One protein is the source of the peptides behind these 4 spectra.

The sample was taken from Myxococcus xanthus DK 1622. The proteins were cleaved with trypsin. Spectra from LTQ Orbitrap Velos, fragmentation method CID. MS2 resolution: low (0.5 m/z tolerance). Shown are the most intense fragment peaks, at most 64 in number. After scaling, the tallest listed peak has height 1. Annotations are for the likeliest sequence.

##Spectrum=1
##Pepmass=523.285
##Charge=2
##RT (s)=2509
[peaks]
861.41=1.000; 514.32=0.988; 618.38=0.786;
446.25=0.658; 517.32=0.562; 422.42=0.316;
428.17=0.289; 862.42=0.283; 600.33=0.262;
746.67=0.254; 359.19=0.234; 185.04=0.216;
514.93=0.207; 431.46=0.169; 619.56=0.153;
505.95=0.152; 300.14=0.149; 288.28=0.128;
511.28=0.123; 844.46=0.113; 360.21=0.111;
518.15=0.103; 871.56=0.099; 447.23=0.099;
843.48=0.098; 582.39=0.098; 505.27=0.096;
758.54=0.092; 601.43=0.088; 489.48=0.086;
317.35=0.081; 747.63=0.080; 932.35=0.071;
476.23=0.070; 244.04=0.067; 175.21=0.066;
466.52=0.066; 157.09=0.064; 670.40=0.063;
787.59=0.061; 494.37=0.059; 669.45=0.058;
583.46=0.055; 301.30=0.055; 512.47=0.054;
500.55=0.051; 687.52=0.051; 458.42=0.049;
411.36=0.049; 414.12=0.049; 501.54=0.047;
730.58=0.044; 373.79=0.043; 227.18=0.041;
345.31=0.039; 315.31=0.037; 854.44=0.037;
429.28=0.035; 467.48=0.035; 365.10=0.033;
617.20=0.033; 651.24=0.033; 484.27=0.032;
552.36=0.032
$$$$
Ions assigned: 175.21 [y_1]; 185.04 [b_2]; 288.28 [y_2]; 300.14 [b_3]; 359.19 [y_3]; 373.79 [y_7++]; 422.42 [y_8-H2O++]; 428.17 [b_4]; 431.46 [y_8++]; 446.25 [y_4]; 447.23 [y_4 isotope]; 511.28 [b_5-H2O]; 512.47 [b_5-H2O isotope]; 514.32 [p-H2O++]; 517.32 [y_5]; 518.15 [y_5 isotope]; 600.33 [b_6]; 601.43 [b_6 isotope]; 618.38 [y_6]; 619.56 [y_6 isotope]; 669.45 [b_7-H2O]; 670.40 [b_7-NH3]; 843.48 [y_8-H2O or a_9]; 844.46 [y_8-NH3]; 854.44 [b_9-NH3]; 861.41 [y_8]; 862.42 [y_8 isotope]; 871.56 [b_9]
Peptide: LADQTASALR [99%]

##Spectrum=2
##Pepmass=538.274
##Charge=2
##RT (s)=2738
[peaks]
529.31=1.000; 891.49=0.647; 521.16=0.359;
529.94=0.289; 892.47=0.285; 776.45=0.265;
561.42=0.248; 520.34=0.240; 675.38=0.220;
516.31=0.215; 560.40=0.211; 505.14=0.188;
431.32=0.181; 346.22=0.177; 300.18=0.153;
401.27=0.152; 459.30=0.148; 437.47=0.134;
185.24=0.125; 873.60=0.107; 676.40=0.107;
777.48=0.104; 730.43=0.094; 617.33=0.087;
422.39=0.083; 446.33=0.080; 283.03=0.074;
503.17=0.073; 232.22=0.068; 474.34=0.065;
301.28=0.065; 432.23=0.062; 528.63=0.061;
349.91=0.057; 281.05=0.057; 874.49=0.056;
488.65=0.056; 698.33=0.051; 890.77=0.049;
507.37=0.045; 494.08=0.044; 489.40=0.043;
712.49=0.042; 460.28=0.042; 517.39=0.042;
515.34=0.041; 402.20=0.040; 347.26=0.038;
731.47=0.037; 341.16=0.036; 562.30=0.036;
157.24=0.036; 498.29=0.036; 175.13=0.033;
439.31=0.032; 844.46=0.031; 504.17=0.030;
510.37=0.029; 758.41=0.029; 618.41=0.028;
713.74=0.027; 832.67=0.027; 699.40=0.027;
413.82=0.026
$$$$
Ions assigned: 175.13 [y_1]; 185.24 [b_2]; 232.22 [y_2]; 300.18 [b_3]; 346.22 [y_3]; 401.27 [b_4]; 402.20 [b_4 isotope]; 437.47 [y_8-H2O++]; 446.33 [y_8++]; 459.30 [y_4]; 460.28 [y_4 isotope]; 498.29 [b_5-H2O]; 516.31 [b_5]; 517.39 [b_5 isotope]; 529.31 [p-H2O++]; 560.40 [y_5]; 617.33 [b_6]; 618.41 [b_6 isotope]; 675.38 [y_6]; 676.40 [y_6 isotope]; 712.49 [b_7-H2O]; 730.43 [b_7]; 731.47 [b_7 isotope]; 758.41 [y_7-H2O]; 776.45 [y_7]; 777.48 [y_7 isotope]; 844.46 [b_8]; 891.49 [y_8]; 892.47 [y_8 isotope]
Peptide: ALDTDTLNGR [99%]

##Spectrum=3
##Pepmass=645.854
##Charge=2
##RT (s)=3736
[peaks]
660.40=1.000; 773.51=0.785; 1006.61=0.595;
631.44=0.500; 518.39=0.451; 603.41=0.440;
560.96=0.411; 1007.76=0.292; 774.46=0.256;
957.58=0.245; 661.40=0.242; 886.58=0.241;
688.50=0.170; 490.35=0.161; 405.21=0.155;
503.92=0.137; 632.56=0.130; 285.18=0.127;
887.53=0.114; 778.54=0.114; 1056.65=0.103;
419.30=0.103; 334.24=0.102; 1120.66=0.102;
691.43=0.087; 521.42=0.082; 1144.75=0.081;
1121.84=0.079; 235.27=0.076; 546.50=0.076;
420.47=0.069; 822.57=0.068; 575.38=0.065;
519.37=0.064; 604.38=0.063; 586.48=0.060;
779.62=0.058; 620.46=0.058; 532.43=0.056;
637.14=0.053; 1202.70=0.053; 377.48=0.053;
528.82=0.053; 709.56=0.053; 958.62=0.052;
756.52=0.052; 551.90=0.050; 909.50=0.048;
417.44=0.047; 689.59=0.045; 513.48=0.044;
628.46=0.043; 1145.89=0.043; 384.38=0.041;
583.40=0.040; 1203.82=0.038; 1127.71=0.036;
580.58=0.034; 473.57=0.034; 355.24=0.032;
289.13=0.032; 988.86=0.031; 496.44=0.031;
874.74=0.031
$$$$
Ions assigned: 235.27 [b_2]; 285.18 [y_3-H2O]; 334.24 [b_3]; 405.21 [b_4]; 417.44 [y_4]; 490.35 [a_5]; 518.39 [b_5]; 519.37 [b_5 isotope]; 546.50 [y_5]; 603.41 [y_6]; 604.38 [y_6 isotope]; 631.44 [b_6]; 632.56 [b_6 isotope]; 660.40 [y_7]; 661.40 [y_7 isotope]; 688.50 [b_7]; 689.59 [b_7 isotope]; 756.52 [y_8-NH3]; 773.51 [y_8]; 774.46 [y_8 isotope]; 886.58 [y_9]; 887.53 [y_9 isotope]; 957.58 [y_10]; 958.62 [y_10 isotope]; 1056.65 [y_11]; 1144.75 [b_12]; 1145.89 [b_12 isotope]
Peptide: YAVAIIGGENGVK [99%]

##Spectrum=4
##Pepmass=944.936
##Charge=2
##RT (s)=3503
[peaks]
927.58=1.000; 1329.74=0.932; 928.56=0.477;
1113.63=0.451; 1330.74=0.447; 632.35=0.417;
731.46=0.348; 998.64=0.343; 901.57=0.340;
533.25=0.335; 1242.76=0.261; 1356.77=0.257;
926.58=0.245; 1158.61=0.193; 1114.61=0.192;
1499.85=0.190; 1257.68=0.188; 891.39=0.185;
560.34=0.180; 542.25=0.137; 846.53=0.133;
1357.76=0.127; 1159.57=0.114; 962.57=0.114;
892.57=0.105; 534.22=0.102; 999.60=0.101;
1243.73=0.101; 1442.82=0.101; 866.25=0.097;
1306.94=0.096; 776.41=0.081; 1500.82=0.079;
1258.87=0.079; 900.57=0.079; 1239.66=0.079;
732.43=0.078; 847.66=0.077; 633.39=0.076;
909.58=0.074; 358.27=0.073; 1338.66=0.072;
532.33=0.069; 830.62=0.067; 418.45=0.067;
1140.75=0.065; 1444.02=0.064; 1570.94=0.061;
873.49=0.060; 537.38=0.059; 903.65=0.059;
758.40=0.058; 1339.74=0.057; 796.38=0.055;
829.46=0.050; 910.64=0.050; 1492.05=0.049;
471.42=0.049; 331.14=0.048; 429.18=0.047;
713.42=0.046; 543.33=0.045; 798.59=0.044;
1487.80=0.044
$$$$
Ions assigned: 418.45 [y_3]; 429.18 [b_5-H2O]; 532.33 [a_6]; 533.25 [y_4]; 534.22 [y_4 isotope]; 542.25 [b_6-H2O]; 560.34 [b_6]; 632.35 [y_5]; 633.39 [y_5 isotope]; 713.42 [y_6-H2O]; 731.46 [y_6]; 732.43 [y_6 isotope]; 758.40 [b_8-H2O]; 776.41 [b_8]; 830.62 [y_7]; 866.25 [y_16++]; 873.49 [b_9-H2O]; 891.39 [b_9]; 892.57 [b_9 isotope]; 900.57 [y_17-H2O++]; 927.58 [y_8]; 928.56 [y_8 isotope]; 962.57 [b_10]; 998.64 [y_9]; 999.60 [y_9 isotope]; 1113.63 [y_10]; 1114.61 [y_10 isotope]; 1158.61 [b_12]; 1159.57 [b_12 isotope]; 1239.66 [b_13-H2O]; 1242.76 [y_11]; 1243.73 [y_11 isotope]; 1257.68 [b_13]; 1258.87 [b_13 isotope]; 1329.74 [y_12]; 1330.74 [y_12 isotope]; 1338.66 [b_14-H2O]; 1356.77 [b_14]; 1357.76 [b_14 isotope]; 1442.82 [y_13]; 1444.02 [y_13 isotope]; 1499.85 [y_14]; 1500.82 [y_14 isotope]; 1570.94 [y_15]
Peptide: ASC(cam)AGISEDAPVVVDENR [99%]

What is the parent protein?
Lipoprotein (MXAN_7039, Q1CWS1).

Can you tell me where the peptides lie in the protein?
YAVAIIGGENGVK (174-186), LADQTASALR (237-246), ASCAGISEDAPVVVDENR (652-669), ALDTDTLNGR (791-800).

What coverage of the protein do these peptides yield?
Sequence coverage: 51/1015 residues, 5%.